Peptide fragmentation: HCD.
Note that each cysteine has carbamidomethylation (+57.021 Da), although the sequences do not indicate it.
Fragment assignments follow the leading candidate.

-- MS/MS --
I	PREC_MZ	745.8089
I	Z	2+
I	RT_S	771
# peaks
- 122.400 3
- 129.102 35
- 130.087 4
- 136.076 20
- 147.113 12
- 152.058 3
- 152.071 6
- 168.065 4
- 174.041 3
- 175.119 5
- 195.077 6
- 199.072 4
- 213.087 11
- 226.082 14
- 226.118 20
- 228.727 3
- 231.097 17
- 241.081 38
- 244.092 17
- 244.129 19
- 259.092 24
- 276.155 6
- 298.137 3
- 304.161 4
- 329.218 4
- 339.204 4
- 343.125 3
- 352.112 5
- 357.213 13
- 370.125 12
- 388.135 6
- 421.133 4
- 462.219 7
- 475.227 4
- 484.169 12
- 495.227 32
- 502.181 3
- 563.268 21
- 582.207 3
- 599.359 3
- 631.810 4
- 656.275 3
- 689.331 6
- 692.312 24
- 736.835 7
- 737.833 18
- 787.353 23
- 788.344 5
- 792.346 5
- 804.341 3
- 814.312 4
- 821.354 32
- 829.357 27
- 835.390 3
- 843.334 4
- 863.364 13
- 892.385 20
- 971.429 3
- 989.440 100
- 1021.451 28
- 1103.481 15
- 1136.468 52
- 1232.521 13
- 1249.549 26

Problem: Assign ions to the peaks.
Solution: y9 at 989.440, b2-H2O at 241.081, y1-H2O at 129.102, y9^2+ at 495.227, y7 at 821.354, b2 at 259.092, y6 at 692.312, y5 at 563.268, y8 at 892.385, a2 at 231.097, int(EN) at 244.092, y10 at 1103.481, int(EN-H2O) at 226.082, y11 at 1232.521, y1 at 147.113, b3-H2O at 370.125, b4-H2O at 484.169, y4 at 462.219, y2 at 276.155, b3 at 388.135, y1-NH3 at 130.087, y9-H2O at 971.429, y7-NH3 at 804.341, b5-NH3 at 582.207, b4 at 502.181

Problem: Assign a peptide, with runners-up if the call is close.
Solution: EEENPAEETGEEK
Conf.: 0.99

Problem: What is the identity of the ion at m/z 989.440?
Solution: The ion at m/z 989.440 is y9, corresponding to the last 9 residues (PAEETGEEK), charge 1+.

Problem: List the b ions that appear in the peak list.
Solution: b2, b3 and b4.

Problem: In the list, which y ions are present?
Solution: y1, y2, y4, y5, y6, y7, y8, y9, y10 and y11.

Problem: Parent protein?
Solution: Alpha-endosulfine (ENSA, O43768), residues 6 to 18.